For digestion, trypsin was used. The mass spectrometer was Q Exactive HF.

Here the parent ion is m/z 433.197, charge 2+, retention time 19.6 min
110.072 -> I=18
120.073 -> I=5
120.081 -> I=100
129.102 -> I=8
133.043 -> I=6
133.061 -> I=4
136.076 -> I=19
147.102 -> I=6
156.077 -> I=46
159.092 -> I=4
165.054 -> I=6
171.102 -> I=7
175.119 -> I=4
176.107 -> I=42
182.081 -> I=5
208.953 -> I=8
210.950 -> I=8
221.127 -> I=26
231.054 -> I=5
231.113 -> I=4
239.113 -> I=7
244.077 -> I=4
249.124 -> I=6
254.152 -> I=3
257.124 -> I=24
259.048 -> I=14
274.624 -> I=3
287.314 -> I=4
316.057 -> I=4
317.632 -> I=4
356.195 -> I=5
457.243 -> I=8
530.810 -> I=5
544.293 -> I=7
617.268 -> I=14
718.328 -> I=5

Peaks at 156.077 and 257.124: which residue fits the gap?
The difference is 101.047, which corresponds to threonine (T), residue mass 101.048.

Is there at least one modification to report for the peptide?
Yes. Present: carbamidomethylation on C3.

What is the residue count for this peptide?
7 residues.

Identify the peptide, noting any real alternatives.
FTC(+57.02)TVTH (99%)

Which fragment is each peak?
110.072: imm(H)
120.081: imm(F)
133.043: imm(C(cam))
156.077: y1
221.127: a2
231.113: b2-H2O
239.113: y2-H2O
249.124: b2
257.124: y2
356.195: y3
457.243: y4
617.268: y5
718.328: y6

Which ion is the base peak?
The m/z 120.081 peak is imm(F), meaning the immonium ion of phenylalanine.

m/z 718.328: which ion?
That peak, m/z 718.328, is y6: the last 6 residues (TCTVTH), charge 1+.

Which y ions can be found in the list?
y1, y2, y3, y4, y5 and y6.